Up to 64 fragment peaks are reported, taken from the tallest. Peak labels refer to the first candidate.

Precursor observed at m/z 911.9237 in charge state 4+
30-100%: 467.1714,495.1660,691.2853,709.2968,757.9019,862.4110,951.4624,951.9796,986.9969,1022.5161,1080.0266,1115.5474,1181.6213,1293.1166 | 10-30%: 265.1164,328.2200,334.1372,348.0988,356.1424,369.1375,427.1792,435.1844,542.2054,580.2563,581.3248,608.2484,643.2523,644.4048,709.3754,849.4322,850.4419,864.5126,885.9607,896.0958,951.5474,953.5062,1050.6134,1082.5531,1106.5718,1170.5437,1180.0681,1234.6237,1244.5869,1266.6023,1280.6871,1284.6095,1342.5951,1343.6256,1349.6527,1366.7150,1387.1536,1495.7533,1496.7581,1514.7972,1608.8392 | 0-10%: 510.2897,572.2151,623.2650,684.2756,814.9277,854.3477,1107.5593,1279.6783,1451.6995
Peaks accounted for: {"int TY": 265.1164, "b3": 348.0988, "int PEE": 356.1424, "int PEEA": 427.1792, "a4": 467.1714, "b4": 495.1660, "int PEEAD": 542.2054, "a5": 580.2563, "b5": 608.2484, "y5": 644.4048, "b6-H2O": 691.2853, "b6": 709.2968, "y12++": 709.3754, "y13++": 757.9019, "y14++": 814.9277, "y15++": 850.4419, "b7-H2O": 854.3477, "y24+++": 862.4110, "y16++": 885.9607, "y25+++": 896.0958, "y8": 953.5062, "y18++": 986.9969, "y19++": 1022.5161, "y20++": 1080.0266, "y9": 1082.5531, "y21++": 1115.5474, "y22++": 1180.0681, "y10": 1181.6213, "y23++": 1244.5869, "y11": 1280.6871, "y24-NH3++": 1284.6095, "y24++": 1293.1166, "y26++": 1387.1536, "y13": 1514.7972}
First choice: C[Pyro-carbamidomethyl]FGFITYSTPEEADAAMAANPHVVEGHDVELKR, more likely than not, 70%

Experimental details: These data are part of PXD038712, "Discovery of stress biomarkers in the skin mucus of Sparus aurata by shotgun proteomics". This sample is of Sparus aurata origin. Conditions of this sample: material: skin mucus; treatment: hypoxia. enzyme=trypsin. The measurements were made on Q Exactive.